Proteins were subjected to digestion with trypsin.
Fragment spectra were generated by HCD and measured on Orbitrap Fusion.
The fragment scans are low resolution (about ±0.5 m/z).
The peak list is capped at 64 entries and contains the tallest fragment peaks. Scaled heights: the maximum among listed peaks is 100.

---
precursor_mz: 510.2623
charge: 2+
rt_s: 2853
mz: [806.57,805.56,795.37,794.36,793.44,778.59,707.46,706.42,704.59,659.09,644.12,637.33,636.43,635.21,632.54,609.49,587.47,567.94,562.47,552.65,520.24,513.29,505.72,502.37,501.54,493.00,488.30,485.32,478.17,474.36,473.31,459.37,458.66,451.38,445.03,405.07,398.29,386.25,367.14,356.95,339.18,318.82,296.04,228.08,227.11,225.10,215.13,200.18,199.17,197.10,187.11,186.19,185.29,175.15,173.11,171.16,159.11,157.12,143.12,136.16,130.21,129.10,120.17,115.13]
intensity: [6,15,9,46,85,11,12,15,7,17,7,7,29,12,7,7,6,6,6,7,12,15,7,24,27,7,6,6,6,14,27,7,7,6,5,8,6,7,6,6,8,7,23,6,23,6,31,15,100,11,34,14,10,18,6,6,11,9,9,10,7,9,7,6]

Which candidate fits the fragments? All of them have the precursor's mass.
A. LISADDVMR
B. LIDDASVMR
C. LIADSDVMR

Option: A; peptide: LISADDVMR.

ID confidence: very strong
Fragment matches:
199.17,a2
793.44,y7
794.36,y7 iso1
501.54,parent-H2O++
227.11,b2
296.04,b3-H2O
175.15,y1
706.42,y6
520.24,y4
635.21,y5
157.12,y1-H2O
405.07,y3
367.14,b4-H2O